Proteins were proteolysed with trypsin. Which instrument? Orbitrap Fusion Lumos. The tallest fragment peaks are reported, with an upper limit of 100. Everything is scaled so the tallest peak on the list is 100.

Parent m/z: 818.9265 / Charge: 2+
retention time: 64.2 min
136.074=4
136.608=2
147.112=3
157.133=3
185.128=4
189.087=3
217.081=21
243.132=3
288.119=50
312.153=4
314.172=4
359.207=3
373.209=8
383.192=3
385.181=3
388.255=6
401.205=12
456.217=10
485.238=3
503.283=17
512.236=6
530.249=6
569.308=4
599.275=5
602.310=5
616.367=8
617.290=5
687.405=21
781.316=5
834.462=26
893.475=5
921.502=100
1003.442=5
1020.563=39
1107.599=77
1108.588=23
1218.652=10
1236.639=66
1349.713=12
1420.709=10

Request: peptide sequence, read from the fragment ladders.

For the precursor at m/z 818.9265 in charge state 2+, the neutral mass is 1635.838 Da.

Starting from water plus a proton (19.018), the y series reads from the C-terminus:
y1 147.112: +128.094 = K
y3 388.255: +241.143 = a mass that would fit L/I + Q
y4 503.283: +115.028 = D
y5 616.367: +113.084 = L/I
y6 687.405: +71.038 = A
y7 834.462: +147.057 = F
y8 921.502: +87.040 = S
y9 1020.563: +99.061 = V
y10 1107.599: +87.036 = S
y11 1236.639: +129.040 = E
y12 1349.713: +113.074 = L/I
From the last y ion to the intact peptide (MH+): 287.13 = a mass that would fit M + R, or T + W

b ions: N-terminus first, starting mass one proton (1.007):
b2 217.081: +216.074 = a mass that would fit D + T, or E + S
b3 288.119: +71.038 = A
b4 401.205: +113.086 = L/I
b5 530.249: +129.044 = E
b6 617.290: +87.041 = S

Combined: {216.074}ALESVSFALD{241.143}K. These steps give only the mass of each gap. Each L may be isoleucine.

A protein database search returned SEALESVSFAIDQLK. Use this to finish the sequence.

216.074 = SE (calculated 216.075)
241.143 = QL (calculated 241.143)
The whole peptide comes to 1635.836 Da, against 1635.838 measured.

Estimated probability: 0.99
Matched peaks: {"147.112": "y1 +K", "388.255": "y3 +QL", "503.283": "y4 +D", "616.367": "y5 +I", "687.405": "y6 +A", "834.462": "y7 +F", "921.502": "y8 +S", "1020.563": "y9 +V", "1107.599": "y10 +S", "1236.639": "y11 +E", "1349.713": "y12 +L", "217.081": "b2 +SE", "288.119": "b3 +A", "401.205": "b4 +L", "530.249": "b5 +E", "617.290": "b6 +S", "1218.652": "y11-H2O", "383.192": "b4-H2O", "512.236": "b5-H2O", "599.275": "b6-H2O", "189.087": "a2", "373.209": "a4", "157.133": "AL-CO internal", "185.128": "AL internal", "243.132": "LE internal", "314.172": "EAL internal"}